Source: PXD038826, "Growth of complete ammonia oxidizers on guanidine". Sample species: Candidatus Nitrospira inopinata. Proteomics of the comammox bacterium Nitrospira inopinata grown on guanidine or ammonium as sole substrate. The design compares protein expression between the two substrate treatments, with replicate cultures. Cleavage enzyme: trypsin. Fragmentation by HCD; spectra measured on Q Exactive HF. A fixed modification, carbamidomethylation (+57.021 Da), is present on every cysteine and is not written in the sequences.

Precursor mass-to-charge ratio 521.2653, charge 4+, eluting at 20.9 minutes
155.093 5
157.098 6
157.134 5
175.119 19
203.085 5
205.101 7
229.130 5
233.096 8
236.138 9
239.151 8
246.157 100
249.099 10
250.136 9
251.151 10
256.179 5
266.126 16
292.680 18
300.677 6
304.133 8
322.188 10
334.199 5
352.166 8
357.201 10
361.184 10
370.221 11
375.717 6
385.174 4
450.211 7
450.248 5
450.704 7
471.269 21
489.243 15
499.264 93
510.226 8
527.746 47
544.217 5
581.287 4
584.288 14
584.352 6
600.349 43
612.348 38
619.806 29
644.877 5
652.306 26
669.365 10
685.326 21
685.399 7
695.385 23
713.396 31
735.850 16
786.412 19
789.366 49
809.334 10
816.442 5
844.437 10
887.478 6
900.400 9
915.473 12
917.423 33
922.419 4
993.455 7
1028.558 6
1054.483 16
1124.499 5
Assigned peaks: 175.119 y(1); 203.085 MA internal; 205.101 TM-CO internal; 229.130 y(2)-NH3; 233.096 TM internal; 239.151 b(2)-NH3; 246.157 y(2); 250.136 b(4) 2+; 251.151 IH internal; 256.179 b(2); 266.126 HQ internal; 304.133 TMA internal; 322.188 AIH internal; 352.166 y(8) 3+; 357.201 b(6) 2+; 361.184 y(3); 370.221 b(3); 450.211 y(7)-H2O 2+; 450.248 AIHQ internal; 450.704 y(7)-NH3 2+; 471.269 a(4); 489.243 y(4); 499.264 b(4); 527.746 y(8) 2+; 544.217 HYQD internal; 584.288 y(9) 2+; 584.352 a(5); 612.348 b(5); 619.806 y(10) 2+; 652.306 y(5); 685.326 y(11) 2+; 685.399 a(6); 695.385 b(6)-H2O; 713.396 b(6); 735.850 y(12) 2+; 789.366 y(6); 816.442 a(7); 844.437 b(7); 887.478 a(8); 900.400 y(7)-NH3; 915.473 b(8); 917.423 y(7); 1028.558 b(9); 1054.483 y(8)
Call: VRNELTMAIHQHYQDAR (prob. 99%)
Elemental formula: C88H140N30O27S
Calculated mass: 2081.0225 Da
Share of listed intensity explained: 81%
From protein: Putative Heavy metal efflux system, outer membrane lipoprotein (NITINOP_2328, A0A0S4KY09)
Neutral mass: 2081.032 Da
Residues whose order the peaks leave open: V1-R2